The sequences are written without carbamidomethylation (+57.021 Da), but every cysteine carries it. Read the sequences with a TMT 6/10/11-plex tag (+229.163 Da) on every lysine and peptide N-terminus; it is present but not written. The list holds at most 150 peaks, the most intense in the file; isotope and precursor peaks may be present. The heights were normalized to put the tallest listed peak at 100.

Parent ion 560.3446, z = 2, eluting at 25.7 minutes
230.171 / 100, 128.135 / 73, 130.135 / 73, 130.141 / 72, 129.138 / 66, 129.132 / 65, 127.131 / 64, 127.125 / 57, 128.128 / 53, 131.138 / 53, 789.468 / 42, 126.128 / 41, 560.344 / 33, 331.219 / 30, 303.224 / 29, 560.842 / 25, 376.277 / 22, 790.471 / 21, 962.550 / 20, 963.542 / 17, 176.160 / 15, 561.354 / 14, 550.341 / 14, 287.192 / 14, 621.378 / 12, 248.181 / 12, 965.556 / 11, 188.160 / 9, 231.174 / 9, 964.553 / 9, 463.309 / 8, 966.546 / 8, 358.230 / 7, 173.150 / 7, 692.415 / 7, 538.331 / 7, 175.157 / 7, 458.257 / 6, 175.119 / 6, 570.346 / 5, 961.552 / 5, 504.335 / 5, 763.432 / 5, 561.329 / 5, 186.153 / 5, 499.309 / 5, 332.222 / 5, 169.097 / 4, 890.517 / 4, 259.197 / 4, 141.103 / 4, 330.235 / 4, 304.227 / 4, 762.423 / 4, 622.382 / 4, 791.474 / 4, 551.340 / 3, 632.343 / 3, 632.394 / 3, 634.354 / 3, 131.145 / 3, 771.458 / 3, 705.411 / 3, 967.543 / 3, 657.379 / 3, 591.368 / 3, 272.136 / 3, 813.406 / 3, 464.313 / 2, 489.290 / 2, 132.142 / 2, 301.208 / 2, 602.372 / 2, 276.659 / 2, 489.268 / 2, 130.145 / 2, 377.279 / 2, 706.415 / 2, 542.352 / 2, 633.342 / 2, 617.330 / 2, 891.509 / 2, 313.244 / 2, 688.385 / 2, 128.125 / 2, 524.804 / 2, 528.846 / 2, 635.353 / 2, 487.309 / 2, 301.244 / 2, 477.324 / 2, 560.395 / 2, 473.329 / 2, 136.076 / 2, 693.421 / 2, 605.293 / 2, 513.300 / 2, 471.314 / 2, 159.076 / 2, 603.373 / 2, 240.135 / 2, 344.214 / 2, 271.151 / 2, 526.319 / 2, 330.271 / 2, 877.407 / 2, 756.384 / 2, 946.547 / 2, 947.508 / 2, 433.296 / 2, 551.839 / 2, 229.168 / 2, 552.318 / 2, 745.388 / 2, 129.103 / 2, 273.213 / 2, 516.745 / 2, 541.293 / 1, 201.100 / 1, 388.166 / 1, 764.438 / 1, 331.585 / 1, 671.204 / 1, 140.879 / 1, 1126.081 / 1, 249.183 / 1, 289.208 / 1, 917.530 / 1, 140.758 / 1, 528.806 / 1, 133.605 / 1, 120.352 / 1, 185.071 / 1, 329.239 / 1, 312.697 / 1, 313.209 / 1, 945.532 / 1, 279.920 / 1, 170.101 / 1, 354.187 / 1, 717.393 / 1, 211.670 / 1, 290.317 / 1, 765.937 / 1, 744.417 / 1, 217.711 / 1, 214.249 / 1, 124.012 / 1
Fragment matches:
* 376.277 = y1 +K
* 463.309 = y2 +S
* 550.341 = y3 +S
* 621.378 = y4 +A
* 692.415 = y5 +A
* 789.468 = y6 +P
* 331.219 = b1 +T
* 499.309 = b3 +PA
* 570.346 = b4 +A
* 657.379 = b5 +S
* 744.417 = b6 +S
* 771.458 = y6-H2O
* 303.224 = a1
* 471.314 = a3
* 542.352 = a4
* 560.344 = prec 2+
* 240.135 = internal PAA
* 230.171 = whole tag
* 126.128 = reporter
* 127.125 = reporter
* 127.131 = reporter
* 128.125 = reporter
* 128.128 = reporter
* 128.135 = reporter
* 129.132 = reporter
* 129.138 = reporter
* 130.135 = reporter
* 130.141 = reporter
* 130.145 = reporter
* 131.138 = reporter
* 131.145 = reporter
* 132.142 = reporter isotope
* 231.174 = whole tag isotope
* 304.227 = a1 isotope
* 332.222 = b1 isotope
* 377.279 = y1 isotope
* 464.313 = y2 isotope
* 551.340 = y3 isotope
* 560.842 = prec 2+ isotope
* 622.382 = y4 isotope
* 693.421 = y5 isotope
* 790.471 = y6 isotope
* 791.474 = y6 2nd isotope
Top candidate: TPAASSK
P(correct): 0.99
Formula: C43[13C]8H88N10[15N]2O15
Calculated monoisotopic mass: 1118.6701 Da
Error: +4.0 ppm
Matched intensity: 74%
Cleavages seen: 6 of 6
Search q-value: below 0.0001
Protein: Lethal(2) giant larvae protein homolog 1 (Llgl1, Q80Y17)
Residues: 677-683
Measured neutral mass: 1118.675 Da
Residues the ladder does not order: none

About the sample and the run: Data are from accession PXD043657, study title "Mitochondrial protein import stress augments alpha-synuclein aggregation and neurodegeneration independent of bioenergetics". The sample is from Mus musculus. Proteins were cut into peptides with trypsin. Instrument of acquisition: Orbitrap Fusion Lumos.